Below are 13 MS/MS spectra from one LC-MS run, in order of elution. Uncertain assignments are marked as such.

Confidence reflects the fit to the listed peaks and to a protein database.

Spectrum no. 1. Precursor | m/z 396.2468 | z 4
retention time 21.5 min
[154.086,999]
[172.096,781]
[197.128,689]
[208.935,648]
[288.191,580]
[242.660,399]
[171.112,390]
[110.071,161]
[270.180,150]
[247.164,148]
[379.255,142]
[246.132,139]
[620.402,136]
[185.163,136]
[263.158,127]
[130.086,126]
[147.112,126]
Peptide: no peptide assigned

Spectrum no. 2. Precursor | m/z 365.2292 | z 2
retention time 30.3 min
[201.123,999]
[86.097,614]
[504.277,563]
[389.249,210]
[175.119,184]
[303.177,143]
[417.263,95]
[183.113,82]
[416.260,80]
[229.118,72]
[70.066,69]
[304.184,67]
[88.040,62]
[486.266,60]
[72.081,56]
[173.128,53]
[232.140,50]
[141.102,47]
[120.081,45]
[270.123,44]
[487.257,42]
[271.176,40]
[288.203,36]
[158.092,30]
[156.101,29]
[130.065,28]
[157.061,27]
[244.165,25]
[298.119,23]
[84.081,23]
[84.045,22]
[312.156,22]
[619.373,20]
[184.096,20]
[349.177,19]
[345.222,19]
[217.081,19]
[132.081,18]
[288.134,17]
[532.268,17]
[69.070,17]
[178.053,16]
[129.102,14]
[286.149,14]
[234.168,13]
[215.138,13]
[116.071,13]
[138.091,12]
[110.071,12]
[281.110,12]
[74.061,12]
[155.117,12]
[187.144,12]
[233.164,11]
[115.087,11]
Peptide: unidentified

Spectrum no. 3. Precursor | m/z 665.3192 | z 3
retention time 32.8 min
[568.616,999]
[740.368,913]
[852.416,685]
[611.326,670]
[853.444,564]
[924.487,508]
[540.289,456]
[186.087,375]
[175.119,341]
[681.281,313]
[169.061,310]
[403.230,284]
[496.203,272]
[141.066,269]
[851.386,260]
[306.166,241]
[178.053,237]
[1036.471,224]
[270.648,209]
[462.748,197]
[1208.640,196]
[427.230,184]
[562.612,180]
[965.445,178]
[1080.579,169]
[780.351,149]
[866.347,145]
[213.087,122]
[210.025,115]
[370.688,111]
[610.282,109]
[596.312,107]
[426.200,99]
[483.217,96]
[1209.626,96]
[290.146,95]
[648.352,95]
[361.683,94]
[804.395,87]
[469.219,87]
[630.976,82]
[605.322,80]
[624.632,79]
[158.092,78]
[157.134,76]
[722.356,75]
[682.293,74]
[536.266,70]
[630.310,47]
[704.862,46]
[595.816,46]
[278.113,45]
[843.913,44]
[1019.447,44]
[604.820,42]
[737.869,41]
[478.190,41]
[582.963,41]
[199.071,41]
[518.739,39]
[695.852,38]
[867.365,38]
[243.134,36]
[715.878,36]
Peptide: not identified

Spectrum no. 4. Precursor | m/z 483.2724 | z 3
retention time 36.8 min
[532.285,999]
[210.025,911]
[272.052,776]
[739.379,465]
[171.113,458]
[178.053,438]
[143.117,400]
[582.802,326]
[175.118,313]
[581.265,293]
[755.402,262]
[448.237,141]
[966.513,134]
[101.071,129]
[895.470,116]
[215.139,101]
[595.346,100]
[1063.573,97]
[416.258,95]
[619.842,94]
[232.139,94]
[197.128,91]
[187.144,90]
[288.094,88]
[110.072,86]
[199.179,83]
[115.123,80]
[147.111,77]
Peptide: unknown

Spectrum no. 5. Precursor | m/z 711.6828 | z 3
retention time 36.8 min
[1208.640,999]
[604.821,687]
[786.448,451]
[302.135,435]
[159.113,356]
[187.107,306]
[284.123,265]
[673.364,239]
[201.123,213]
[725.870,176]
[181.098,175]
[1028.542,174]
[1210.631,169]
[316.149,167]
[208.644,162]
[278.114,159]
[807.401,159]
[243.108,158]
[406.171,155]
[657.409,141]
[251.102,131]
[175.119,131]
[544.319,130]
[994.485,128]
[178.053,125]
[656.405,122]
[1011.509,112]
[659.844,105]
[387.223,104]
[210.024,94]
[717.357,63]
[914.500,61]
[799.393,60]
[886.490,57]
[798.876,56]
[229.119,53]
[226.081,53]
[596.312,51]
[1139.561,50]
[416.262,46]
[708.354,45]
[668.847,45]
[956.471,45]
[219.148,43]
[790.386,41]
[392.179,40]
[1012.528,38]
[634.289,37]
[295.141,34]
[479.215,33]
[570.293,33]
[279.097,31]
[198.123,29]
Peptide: not identified

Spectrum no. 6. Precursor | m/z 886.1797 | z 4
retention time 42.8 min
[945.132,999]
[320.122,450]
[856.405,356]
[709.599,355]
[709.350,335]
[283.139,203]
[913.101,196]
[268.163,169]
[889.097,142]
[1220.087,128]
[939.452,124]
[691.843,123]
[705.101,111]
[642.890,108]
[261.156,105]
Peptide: not identified

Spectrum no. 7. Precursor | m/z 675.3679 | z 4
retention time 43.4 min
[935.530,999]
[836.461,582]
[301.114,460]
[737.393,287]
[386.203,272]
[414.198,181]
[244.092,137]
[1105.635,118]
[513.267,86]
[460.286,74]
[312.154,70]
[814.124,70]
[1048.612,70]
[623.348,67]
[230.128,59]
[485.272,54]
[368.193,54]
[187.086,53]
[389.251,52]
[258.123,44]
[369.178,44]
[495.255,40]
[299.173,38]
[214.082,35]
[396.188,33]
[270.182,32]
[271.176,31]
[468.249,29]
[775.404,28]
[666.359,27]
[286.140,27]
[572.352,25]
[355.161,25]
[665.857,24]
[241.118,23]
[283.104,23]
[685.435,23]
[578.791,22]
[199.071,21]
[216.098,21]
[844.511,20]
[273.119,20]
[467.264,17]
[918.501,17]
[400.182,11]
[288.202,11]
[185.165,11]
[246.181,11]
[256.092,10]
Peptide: unknown

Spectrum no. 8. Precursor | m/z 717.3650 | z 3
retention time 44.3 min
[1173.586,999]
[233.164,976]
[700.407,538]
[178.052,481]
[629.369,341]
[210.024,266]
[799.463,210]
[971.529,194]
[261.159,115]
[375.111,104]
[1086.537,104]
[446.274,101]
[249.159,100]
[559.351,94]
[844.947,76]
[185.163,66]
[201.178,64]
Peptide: no reliable match

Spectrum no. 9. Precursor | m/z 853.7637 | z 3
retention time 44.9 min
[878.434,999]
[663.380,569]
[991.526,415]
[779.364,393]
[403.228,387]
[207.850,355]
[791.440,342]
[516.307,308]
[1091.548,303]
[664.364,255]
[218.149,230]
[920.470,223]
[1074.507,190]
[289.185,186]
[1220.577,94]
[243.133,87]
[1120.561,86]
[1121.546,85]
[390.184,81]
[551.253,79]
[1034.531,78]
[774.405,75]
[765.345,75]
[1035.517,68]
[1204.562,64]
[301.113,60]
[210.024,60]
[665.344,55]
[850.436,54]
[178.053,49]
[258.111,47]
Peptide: no confident match

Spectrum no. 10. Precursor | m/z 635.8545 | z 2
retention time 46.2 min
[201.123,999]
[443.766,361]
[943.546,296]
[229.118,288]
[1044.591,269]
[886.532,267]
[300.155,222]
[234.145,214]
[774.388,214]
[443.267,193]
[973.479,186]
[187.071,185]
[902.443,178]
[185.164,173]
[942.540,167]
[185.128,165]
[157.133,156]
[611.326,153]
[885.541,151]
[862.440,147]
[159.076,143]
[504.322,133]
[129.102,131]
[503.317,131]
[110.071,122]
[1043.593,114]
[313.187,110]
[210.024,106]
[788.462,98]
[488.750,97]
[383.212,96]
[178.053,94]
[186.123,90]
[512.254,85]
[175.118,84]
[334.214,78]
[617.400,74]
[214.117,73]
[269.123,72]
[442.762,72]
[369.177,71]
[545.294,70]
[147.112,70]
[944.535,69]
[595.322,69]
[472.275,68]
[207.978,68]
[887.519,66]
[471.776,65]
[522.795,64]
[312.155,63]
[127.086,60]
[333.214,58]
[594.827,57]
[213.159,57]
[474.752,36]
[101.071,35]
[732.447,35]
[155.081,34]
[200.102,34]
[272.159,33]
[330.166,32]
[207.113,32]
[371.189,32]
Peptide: unassigned
Several fragments fit a peptide of similar m/z: DALAQYVEHAR (2+, m/z 636.82): y1 175.12, b2 187.07, b3 300.16, b4 371.19, y3 383.21, y4 512.25, y5 611.33, y6 774.39, y7 902.44, y8 973.48

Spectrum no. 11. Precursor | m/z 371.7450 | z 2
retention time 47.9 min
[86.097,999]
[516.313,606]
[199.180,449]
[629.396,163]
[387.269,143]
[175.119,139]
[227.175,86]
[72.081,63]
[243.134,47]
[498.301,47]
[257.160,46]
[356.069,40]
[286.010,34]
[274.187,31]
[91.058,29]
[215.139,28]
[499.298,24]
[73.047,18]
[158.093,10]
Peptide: none found

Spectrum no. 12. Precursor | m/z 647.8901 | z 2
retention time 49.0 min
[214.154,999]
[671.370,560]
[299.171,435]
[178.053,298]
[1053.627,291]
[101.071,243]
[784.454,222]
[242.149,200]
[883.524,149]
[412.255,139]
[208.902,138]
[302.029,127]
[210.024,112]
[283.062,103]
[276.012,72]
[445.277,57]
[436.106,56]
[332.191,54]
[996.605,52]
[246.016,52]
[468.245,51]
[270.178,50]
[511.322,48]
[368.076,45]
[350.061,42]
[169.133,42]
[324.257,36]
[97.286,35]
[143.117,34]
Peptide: no confident match

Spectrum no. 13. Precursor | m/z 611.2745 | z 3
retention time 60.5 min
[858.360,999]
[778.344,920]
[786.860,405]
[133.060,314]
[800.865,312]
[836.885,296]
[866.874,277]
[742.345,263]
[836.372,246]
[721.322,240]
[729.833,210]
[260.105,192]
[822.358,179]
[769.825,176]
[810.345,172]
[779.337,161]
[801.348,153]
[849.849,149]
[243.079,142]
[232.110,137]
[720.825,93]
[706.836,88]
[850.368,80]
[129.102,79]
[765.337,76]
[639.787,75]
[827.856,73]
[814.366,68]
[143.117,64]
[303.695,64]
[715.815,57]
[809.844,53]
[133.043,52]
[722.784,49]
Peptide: no peptide assigned

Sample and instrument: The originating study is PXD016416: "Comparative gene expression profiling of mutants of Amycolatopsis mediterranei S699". Species of origin: Amycolatopsis mediterranei S699. The peptides result from digestion with trypsin. What were the spectra measured on? Q Exactive.